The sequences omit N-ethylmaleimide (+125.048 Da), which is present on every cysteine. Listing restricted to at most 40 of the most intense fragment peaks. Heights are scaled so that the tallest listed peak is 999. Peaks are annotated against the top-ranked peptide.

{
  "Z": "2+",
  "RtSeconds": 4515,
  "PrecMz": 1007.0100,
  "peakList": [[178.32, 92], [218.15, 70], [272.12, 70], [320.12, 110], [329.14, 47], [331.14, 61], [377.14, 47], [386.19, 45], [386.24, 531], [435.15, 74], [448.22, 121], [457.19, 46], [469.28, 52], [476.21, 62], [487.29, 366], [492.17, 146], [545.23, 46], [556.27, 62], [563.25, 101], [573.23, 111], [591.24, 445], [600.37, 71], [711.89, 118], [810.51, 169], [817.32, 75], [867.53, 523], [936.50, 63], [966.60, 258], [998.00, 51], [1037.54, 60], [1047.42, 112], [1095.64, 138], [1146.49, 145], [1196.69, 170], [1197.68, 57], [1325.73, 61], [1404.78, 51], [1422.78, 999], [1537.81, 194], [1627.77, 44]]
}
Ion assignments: 218.15 y2; 386.24 y4; 487.29 y5; 600.37 y6; 810.51 y8; 867.53 y9; 966.60 y10; 1095.64 y11; 1196.69 y12; 1325.73 y13; 1422.78 y14; 711.89 y14(2+); 1537.81 y15; 272.12 b3; 329.14 b4; 476.21 b5; 591.24 b6; 817.32 b8; 1047.42 b10; 1146.49 b11; 1627.77 b16; 469.28 y5-18; 1404.78 y14-18; 573.23 b6-18; 448.22 a5; 563.25 a6; 998.00 precursor-18(2+); 320.12 int(N[+0.9840]GF); 377.14 int(GN[+0.9840]GF); 435.15 int(N[+0.9840]GFD); 457.19 int(PETE)
Best match: VGN[+0.9840]GFDPETEVGPLITPAAK, good
Calculated monoisotopic mass: 2012.0102 Da
Mass error: -2.4 ppm
Explained intensity: 90%
Backbone bonds with an ion: 14 of 19
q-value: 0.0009
Residues whose order the peaks leave open: V1-N3, P13-L14, P17-A18, A19-K20

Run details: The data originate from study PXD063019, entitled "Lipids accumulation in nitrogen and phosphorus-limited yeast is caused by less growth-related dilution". Species in the dataset: Yarrowia lipolytica and Rhodotorula toruloides. The sample: strain: IFO0880; material: cells; method: label-free data-dependent acquisition, Orbitrap Fusion Lumos. Digestion protease: trypsin. The data were collected using HCD fragmentation.